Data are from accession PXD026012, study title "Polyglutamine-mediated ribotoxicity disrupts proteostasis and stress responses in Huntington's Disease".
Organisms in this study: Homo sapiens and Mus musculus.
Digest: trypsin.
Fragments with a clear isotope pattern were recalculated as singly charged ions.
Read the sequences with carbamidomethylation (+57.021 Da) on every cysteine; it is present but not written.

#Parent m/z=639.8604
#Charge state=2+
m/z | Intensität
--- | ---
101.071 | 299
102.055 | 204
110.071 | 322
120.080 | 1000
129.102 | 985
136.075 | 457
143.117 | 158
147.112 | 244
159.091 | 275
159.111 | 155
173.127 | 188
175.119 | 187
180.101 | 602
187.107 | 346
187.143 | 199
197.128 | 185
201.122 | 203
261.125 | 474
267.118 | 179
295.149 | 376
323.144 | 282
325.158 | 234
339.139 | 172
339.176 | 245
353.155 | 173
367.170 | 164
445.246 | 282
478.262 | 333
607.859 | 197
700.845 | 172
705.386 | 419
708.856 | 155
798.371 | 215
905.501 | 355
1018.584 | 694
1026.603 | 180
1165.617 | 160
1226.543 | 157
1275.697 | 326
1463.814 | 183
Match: IM(ox)LK(lac)LNPYAK, 75%
Peak annotations:
129.102 → y(1)-H2O
1018.584 → y(8)
261.125 → b(2)
136.075 → Imm-Y
705.386 → y(6)
905.501 → y(7)
478.262 → y(4)
147.112 → y(1)
201.122 → y(2)-NH3
607.859 → precursor-CH4SO^2
197.128 → b(2)-CH4SO
1165.617 → y(9)